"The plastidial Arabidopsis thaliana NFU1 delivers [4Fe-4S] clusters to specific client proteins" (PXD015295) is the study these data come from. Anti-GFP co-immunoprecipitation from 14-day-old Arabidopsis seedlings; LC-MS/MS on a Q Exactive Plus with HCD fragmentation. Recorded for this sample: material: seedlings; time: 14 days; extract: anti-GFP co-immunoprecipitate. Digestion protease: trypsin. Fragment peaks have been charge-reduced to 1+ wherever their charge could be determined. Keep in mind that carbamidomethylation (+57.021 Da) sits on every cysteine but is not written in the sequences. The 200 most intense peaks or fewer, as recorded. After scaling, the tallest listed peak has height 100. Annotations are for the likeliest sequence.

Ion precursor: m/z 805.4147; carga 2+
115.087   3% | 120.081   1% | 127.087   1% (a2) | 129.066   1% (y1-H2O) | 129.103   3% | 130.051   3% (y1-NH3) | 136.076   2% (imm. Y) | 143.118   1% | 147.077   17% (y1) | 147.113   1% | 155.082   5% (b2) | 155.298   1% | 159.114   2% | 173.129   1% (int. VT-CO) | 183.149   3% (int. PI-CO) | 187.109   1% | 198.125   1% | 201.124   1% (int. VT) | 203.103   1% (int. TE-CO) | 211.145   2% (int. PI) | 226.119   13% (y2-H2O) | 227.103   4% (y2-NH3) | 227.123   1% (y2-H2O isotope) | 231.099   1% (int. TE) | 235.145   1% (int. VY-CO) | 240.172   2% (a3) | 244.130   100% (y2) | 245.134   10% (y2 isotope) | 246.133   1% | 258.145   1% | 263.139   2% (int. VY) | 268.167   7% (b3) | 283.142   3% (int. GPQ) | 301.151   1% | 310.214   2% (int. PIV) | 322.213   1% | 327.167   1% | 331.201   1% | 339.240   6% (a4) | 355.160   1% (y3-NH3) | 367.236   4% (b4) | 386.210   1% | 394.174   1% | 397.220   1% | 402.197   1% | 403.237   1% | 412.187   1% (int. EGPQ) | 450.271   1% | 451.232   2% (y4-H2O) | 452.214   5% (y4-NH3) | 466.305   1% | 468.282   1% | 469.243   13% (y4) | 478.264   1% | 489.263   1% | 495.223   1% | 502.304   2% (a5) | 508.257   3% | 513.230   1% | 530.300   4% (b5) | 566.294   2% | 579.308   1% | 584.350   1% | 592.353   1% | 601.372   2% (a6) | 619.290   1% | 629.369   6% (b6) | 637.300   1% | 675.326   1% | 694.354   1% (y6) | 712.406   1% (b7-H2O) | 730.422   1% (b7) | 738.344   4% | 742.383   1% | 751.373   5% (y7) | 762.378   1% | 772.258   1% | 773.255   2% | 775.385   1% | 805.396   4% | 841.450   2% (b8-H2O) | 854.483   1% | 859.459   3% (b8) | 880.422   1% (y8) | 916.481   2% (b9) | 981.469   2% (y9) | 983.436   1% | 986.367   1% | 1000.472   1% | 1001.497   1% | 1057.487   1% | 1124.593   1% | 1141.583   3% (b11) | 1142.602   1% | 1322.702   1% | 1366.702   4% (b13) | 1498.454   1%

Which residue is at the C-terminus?
That is glutamine (Q).

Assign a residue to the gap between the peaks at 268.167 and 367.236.
A gap of 99.069 fits valine (V), residue mass 99.068.

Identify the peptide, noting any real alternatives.
* GPIVYVTEGPQPQPQ, 0.99